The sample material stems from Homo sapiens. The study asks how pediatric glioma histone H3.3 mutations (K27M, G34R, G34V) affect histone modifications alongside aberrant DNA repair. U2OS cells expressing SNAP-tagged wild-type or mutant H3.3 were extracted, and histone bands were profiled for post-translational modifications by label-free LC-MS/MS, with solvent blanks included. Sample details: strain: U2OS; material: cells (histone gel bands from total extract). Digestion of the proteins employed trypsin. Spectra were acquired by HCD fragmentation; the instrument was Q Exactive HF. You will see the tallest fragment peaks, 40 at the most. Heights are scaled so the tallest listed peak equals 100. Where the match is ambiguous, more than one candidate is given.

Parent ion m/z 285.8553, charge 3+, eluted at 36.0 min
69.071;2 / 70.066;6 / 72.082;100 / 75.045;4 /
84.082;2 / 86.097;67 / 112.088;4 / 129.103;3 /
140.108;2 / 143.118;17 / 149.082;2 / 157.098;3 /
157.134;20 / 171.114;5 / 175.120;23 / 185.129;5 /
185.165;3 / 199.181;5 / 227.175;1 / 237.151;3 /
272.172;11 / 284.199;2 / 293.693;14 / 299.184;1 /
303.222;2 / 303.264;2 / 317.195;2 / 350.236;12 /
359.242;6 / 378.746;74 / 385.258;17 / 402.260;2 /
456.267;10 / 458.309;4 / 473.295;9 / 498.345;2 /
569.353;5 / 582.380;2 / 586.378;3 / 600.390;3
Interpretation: VGLIAARR (confidence 99%)
PTMs: none
Formula: C37H70N14O9
Calculated monoisotopic mass: 854.5450 Da
Precursor error: -1.1 ppm
Matched intensity: 85%
Backbone bonds with an ion: 6 of 7
Annotation: 72.08 immonium V, 86.10 immonium L/I, 112.09 immonium R-NH3, 129.10 a2+, 143.12 internal GL-CO, 157.10 b2+, 157.13 internal IA-CO, 171.11 internal GL, 175.12 y1+, 185.13 internal IA, 199.18 internal LI-CO, 227.18 internal LI, 237.15 y4++, 284.20 internal GLI, 293.69 y5++, 299.18 internal AAR, 350.24 y6++, 378.75 y7++, 402.26 y3+, 456.27 y4-NH3+, 473.30 y4+, 569.35 y5-NH3+, 586.38 y5+